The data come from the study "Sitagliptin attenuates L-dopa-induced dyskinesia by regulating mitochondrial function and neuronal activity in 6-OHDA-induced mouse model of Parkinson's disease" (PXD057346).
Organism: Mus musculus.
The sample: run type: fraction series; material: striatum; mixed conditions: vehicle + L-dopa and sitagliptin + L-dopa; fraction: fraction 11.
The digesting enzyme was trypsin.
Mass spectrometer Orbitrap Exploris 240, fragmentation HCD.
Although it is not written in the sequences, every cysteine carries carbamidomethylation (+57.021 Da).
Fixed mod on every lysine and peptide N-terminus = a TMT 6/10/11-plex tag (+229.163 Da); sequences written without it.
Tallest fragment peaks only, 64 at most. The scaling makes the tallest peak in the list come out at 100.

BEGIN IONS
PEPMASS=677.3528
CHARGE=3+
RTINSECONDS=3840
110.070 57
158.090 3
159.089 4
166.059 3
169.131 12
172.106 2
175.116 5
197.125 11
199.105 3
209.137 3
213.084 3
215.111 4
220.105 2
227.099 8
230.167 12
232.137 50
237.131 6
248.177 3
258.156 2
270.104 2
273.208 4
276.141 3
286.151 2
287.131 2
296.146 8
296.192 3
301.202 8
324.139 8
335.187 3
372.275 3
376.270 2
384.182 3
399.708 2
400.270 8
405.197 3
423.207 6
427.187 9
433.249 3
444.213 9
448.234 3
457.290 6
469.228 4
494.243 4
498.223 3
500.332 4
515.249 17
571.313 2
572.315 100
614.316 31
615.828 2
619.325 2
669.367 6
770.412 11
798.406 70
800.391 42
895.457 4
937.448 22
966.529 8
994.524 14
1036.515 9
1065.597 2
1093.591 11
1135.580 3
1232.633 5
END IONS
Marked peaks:
- y1+, 175.12
- y2+, 232.14
- y4+, 444.21
- y5+, 515.25
- y6+, 614.32
- y7+, 800.39
- y8+, 937.45
- y8++, 469.23
- y9+, 1036.52
- y10+, 1135.58
- y11+, 1232.63
- b1+, 301.20
- b2+, 400.27
- b3+, 457.29
- b4+, 572.32
- b5+, 669.37
- b6+, 798.41
- b7+, 895.46
- b8+, 994.52
- b9+, 1093.59
- b10++, 615.83
- y1-NH3+, 158.09
- y2-NH3+, 215.11
- y4-NH3+, 427.19
- y5-NH3+, 498.22
- a1+, 273.21
- a2+, 372.28
- a6+, 770.41
- a8+, 966.53
- a9+, 1065.60
- PV-CO internal, 169.13
- PV internal, 197.13
- PE-CO internal, 199.11
- VH-CO internal, 209.14
- DP internal, 213.08
- PE internal, 227.10
- VH internal, 237.13
- WV-CO internal, 258.16
- GDP internal, 270.10
- WV internal, 286.15
- HW-CO internal, 296.15
- PVV internal, 296.19
- HW internal, 324.14
- VHW internal, 423.21
- PVVH internal, 433.25
- HWVA internal, 494.24
- PVVHW internal, 619.33
- immonium H, 110.07
- immonium W, 159.09
- intact tag, 230.17
Top candidate: AVGDPEPVVHWVAPDGR
How sure: 99%
PTMs: only the fixed ones
Bonds covered: 15 of 16
From protein: Leucine-rich repeat and fibronectin type III domain-containing protein 1 (Lrfn1, Q2WF71)
Protein positions: 323-339
Residues whose order the peaks leave open: P14-D15